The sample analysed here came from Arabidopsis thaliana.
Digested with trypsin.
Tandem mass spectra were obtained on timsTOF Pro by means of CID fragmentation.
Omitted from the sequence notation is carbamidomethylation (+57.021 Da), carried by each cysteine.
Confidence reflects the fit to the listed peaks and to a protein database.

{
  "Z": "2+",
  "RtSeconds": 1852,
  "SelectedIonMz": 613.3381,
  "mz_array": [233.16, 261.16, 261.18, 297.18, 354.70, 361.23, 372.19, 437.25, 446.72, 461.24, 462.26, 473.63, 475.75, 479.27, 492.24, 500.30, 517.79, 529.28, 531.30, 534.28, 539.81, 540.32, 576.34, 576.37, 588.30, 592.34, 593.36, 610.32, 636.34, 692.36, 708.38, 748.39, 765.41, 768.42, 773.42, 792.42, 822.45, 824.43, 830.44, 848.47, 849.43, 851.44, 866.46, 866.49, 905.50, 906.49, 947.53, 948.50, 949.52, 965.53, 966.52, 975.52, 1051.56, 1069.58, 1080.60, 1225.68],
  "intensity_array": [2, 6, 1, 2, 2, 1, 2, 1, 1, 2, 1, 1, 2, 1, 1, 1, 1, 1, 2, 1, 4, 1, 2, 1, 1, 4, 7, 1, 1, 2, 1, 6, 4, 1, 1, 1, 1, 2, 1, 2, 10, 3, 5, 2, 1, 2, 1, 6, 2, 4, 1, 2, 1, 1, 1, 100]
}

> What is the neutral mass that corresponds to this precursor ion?
Result 1224.662 Da; calc: (m/z − 1.00728) × 2.

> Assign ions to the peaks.
593.36: y4, 708.38: y5 +D, 354.70: y5(2+), 765.41: y6 +G, 866.46: y7 +T, 965.53: y8 +V, 539.81: y9(2+) +L, 261.16: b2 +FL, 1051.56: b9, 576.34: y4-NH3, 748.39: y6-NH3, 849.43: y7-NH3, 947.53: y8-H2O, 948.50: y8-NH3, 531.30: y9-NH3(2+), 500.30: b5-H2O, 233.16: a2, 1225.68: parent

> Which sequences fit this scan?
FLVTGDVYRR (99%)

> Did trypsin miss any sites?
1 altogether: after R9.